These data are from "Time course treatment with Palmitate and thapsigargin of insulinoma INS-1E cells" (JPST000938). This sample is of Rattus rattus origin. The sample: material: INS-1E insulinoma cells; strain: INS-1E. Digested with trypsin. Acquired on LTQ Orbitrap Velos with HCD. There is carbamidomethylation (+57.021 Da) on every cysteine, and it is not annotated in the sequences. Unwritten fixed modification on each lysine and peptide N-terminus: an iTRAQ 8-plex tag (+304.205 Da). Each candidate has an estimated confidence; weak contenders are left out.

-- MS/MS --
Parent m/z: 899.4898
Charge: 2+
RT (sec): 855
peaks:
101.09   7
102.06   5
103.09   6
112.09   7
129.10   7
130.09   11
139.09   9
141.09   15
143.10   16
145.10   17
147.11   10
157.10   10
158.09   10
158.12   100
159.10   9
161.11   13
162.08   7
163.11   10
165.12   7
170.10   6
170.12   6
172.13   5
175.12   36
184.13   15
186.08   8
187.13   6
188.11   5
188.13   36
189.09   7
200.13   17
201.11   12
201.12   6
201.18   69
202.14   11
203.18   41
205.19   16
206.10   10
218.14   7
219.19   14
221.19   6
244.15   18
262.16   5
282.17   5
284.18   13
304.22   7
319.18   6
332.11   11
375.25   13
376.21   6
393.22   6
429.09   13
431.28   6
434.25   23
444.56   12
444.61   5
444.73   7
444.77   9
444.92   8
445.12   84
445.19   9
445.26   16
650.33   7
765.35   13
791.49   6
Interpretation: ETDDIESPKR
Est. probability: 0.90
Modified residues: only the fixed ones; Precursor error: -4.4 ppm; Bonds covered: 5 of 9; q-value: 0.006; Precursor neutral mass: 1796.965 Da; Order not shown by the fragments: T2-D3, I5-E6, S7-K9
Identified fragments:
  102.06 imm E
  112.09 imm R-NH3
  158.09 y1-NH3
  175.12 y1
  434.25 b1
  650.33 b3
  765.35 b4
  791.49 y4